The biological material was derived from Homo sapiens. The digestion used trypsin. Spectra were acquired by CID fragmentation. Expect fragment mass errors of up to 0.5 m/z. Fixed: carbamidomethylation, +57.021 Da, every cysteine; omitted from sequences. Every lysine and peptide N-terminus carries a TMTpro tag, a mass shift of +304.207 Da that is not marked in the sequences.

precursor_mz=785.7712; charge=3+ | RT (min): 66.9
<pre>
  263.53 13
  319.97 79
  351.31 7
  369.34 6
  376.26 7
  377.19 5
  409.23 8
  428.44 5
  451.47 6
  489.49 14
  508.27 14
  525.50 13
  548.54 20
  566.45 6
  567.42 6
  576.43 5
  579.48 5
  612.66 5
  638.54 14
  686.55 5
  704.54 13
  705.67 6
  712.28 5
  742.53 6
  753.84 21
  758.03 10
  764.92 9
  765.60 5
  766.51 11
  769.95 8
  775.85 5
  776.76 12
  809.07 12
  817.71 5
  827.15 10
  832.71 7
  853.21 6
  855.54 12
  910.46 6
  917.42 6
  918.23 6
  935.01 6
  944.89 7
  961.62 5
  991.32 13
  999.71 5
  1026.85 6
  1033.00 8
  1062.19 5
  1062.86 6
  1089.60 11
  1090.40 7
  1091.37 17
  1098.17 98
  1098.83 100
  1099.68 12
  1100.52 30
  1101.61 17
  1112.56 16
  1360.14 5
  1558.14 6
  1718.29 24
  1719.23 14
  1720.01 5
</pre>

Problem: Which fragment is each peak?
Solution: 428.44: y3 +PRR, 525.50: y4 +P, 263.53: y4^2, 638.54: y5 +I, 319.97: y5^2, 769.95: y14^2, 376.26: b1 +A, 489.49: b2 +L, 576.43: b3 +S, 704.54: b4 +Q, 817.71: b5 +L, 961.62: b7 +GS, 566.45: b9^2 +AV, 1091.37: b18^2, 686.55: b4-H2O, 548.54: a3 or y9^2, 705.67: b4 iso1

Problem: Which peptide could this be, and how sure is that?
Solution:
* ALSQLGSAVEVNEDIPPRR - very high, 99%

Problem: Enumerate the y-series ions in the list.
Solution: y3, y4, y5 and y14.

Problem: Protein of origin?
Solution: STAM-binding protein (STAMBP, O95630), residues 17 to 35.

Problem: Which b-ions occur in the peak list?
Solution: b1, b2, b3, b4, b5, b7, b9 and b18.

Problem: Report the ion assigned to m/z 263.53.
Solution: At m/z 263.53: y4^2, corresponding to the last 4 residues (PPRR), charge 2+.